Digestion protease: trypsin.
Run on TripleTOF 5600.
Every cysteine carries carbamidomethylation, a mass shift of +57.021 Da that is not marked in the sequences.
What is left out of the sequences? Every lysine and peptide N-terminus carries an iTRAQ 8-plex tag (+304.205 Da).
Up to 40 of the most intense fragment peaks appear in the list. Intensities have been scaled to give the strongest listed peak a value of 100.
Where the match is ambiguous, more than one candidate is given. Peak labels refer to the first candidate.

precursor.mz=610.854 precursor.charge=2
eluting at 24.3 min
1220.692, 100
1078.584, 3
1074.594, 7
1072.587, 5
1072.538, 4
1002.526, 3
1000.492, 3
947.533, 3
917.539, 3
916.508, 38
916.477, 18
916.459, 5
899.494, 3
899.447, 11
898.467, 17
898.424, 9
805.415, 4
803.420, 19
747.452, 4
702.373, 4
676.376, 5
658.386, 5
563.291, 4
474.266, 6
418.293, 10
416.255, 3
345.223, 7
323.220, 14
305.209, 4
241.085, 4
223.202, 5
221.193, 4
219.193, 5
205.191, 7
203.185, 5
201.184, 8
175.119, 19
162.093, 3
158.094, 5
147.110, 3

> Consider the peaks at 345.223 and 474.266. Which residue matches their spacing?
Gap of 129.043 observed, consistent with residue mass 129.043 for glutamate (E).

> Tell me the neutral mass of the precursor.
The m/z less the proton mass (1.00728), all multiplied by 2, is 1219.693 Da.

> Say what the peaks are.
- 175.119: y1 +R
- 345.223: y3 +AV
- 474.266: y4 +E
- 702.373: y6 +VE
- 803.420: y7 +T
- 418.293: b1 +L
- 747.452: b4 +TVE
- 947.533: b6 +EA
- 158.094: y1-NH3
- 305.209: whole tag

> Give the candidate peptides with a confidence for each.
LTVEEAVR (prob. 99%)

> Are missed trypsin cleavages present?
Missed sites: 0.

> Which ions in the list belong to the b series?
b1, b4 and b6.

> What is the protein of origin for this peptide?
Microtubule actin crosslinking factor 1 (MACF1, A0ABI8AGN4), residues 1821 to 1828 (not unique: other genes encoding it, 1).

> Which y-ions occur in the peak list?
y1, y3, y4, y6 and y7.